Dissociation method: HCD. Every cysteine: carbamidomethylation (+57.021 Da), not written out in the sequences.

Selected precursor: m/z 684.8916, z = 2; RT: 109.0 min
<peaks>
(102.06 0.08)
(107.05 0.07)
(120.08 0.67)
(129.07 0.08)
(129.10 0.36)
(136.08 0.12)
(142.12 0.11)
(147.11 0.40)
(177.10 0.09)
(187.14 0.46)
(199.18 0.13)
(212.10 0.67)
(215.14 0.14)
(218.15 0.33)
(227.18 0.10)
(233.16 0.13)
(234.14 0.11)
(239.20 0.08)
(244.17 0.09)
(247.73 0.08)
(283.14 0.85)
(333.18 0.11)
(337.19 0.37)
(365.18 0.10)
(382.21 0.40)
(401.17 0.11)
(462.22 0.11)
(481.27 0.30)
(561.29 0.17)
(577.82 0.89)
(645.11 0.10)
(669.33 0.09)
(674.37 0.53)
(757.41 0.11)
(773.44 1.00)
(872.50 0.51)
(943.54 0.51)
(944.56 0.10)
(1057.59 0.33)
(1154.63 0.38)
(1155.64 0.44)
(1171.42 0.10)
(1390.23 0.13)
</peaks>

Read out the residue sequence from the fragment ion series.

With a charge of 2+, the precursor at m/z 684.8916 amounts to 1367.769 Da as a neutral molecule.

Start at 19.018 (water plus a proton) and follow the y series from the C-terminus:
y1 147.11: +128.09 = K
y2 218.15: +71.04 = A
y3 333.18: +115.03 = D
y4 462.22: +129.04 = E
y5 561.29: +99.07 = V
y6 674.37: +113.08 = L/I
y7 773.44: +99.07 = V
y8 872.50: +99.06 = V
y9 943.54: +71.04 = A
y10 1057.59: +114.05 = N
y11 1154.63: +97.04 = P
Going from the last y ion to the whole peptide (MH+): 214.15 = perhaps L/I + T (order unknown)

Result: [gap 214.15]PNAVVLVEDAK, incomplete where a mass is shown. Any L could be I.

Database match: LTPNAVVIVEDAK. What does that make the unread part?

214.15 Da is LT, whose residues add up to 214.132.
Whole peptide: calculated 1367.766 Da, measured 1367.769.

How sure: 0.99
Annotated peaks: 773.44 y7+, 577.82 y11++, 283.14 internal PNA, 212.10 internal PN, 674.37 y6+, 872.50 y8+, 943.54 y9+, 187.14 a2+, 1155.64 y11+ 13C, 147.11 y1+, 382.21 internal PNAV, 1154.63 y11+, 129.10 y1-H2O+, 218.15 y2+, 1057.59 y10+, 481.27 internal PNAVV, 561.29 y5+, 215.14 b2+, 333.18 y3+, 462.22 y4+, 102.06 imm(E)